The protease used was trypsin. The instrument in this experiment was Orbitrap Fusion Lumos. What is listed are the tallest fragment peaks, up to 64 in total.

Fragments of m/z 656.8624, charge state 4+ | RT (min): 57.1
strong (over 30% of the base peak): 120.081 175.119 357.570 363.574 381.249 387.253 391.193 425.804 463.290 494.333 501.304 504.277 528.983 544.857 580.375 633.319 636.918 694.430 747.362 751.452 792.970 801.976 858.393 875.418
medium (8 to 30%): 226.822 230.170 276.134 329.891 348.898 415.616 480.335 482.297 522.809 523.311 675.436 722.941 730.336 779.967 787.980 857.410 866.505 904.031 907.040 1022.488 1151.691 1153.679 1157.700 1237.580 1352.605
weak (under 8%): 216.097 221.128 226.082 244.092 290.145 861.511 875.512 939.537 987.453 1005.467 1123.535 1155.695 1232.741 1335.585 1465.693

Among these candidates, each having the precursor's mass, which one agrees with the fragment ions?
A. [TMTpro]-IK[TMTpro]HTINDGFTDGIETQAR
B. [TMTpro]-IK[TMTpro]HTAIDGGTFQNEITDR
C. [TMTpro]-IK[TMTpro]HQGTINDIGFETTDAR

The answer is B.

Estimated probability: 99%
Marked peaks:
ion	m/z
immonium F	120.081
y1	175.119
int. GGT	216.097
int. NE-H2O	226.082
int. NE	244.092
int. FQ	276.134
y2	290.145
b3^3+	329.891
b4^3+	363.574
b5^3+	387.253
y3	391.193
b2^2+	425.804
b7^3+	463.290
b8^3+	482.297
b3^2+	494.333
b9^3+	501.304
y4	504.277
b4^2+	544.857
b5^2+	580.375
y5	633.319
b6^2+	636.918
b7^2+	694.430
b8^2+	722.941
y6-NH3	730.336
y6	747.362
b9^2+	751.452
b10-H2O^2+	792.970
b10^2+	801.976
y7-H2O	857.410
y7-NH3	858.393
b11-H2O^2+	866.505
y7	875.418
b11^2+	875.512
b12^2+	939.537
y8-NH3	1005.467
y8	1022.488
y9	1123.535
y11	1237.580
y12-NH3	1335.585
y12	1352.605
y13	1465.693